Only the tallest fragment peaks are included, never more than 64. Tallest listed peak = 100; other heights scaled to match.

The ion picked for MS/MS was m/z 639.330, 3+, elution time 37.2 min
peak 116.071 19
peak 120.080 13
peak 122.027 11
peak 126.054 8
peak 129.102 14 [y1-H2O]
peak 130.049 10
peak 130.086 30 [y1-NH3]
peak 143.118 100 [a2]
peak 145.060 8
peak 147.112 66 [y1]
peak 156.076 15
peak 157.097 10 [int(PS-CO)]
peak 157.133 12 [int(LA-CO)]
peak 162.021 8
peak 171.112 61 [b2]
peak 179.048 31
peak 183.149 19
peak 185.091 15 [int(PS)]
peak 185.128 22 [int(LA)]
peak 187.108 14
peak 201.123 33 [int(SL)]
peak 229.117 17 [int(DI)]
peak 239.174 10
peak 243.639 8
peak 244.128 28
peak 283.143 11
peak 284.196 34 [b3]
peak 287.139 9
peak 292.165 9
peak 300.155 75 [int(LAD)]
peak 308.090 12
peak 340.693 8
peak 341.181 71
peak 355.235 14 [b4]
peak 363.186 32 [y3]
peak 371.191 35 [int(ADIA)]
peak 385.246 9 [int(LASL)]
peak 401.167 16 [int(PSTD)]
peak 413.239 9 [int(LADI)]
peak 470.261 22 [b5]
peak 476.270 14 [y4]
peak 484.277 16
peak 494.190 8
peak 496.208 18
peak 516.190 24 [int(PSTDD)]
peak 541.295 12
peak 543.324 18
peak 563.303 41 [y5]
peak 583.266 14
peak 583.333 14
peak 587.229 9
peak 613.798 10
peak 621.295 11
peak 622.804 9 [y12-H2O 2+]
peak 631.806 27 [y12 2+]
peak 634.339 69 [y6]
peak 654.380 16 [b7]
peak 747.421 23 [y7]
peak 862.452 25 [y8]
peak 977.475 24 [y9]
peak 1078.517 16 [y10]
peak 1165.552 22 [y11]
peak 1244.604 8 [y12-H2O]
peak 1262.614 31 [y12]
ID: AVLADIAPSTDDLASLSEK - very likely
Mods: none
Chemical formula: C82H138N20O32
Calculated mass: 1914.9786 Da
Observed mass: 1914.968 Da

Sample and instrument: Origin (species): Homo sapiens. The sample: material: urine; clinical group: healthy; extract: endogenous peptide fraction (ultrafiltrate); fraction: fraction 6; method: LC-MS/MS, Q Exactive. How were the ions fragmented? By HCD.